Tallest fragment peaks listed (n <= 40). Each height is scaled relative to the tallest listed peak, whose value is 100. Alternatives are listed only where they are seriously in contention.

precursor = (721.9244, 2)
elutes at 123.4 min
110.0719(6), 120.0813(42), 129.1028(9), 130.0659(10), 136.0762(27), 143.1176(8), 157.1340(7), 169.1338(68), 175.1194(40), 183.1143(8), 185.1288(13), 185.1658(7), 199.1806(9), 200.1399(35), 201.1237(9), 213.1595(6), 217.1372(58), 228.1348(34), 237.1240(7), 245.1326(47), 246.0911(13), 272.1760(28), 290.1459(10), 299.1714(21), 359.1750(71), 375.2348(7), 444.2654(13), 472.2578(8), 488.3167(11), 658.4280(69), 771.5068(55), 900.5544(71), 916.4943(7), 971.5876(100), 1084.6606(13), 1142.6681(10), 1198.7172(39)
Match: LMNLAELGLISLR, 0.99
Mods: none
Chemical formula: C64H115N17O18S
Matched intensity: 74%
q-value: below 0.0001
Protein: Heme chaperone HemW (Pden_0013, A1AXY6)
Measured neutral mass: 1441.834 Da
Residues whose order the peaks leave open: L1-M2, G8-L9, S11-L12
Ion assignments: 971.5876 y9, 900.5544 y8, 359.1750 b3, 658.4280 y6, 217.1372 a2, 771.5068 y7, 245.1326 b2, 175.1194 y1, 1198.7172 y11, 200.1399 int NL-CO, 228.1348 int NL, 299.1714 int NLA, 246.0911 int MN, 1084.6606 y10, 444.2654 a4, 185.1288 int LA, 488.3167 y4, 201.1237 int IS, 183.1143 int IS-H2O, 472.2578 b4, 375.2348 y3, 157.1340 int LA-CO

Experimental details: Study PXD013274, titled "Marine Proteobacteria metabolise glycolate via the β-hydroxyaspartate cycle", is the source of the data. Species sampled: Paracoccus denitrificans PD1222. Conditions of this sample: strain: PD1222; material: cells; time: mid-exponential phase; extract: SDS lysate, tryptic peptides (SP3). Cleaved with trypsin. Mass spectrometer used: Q Exactive.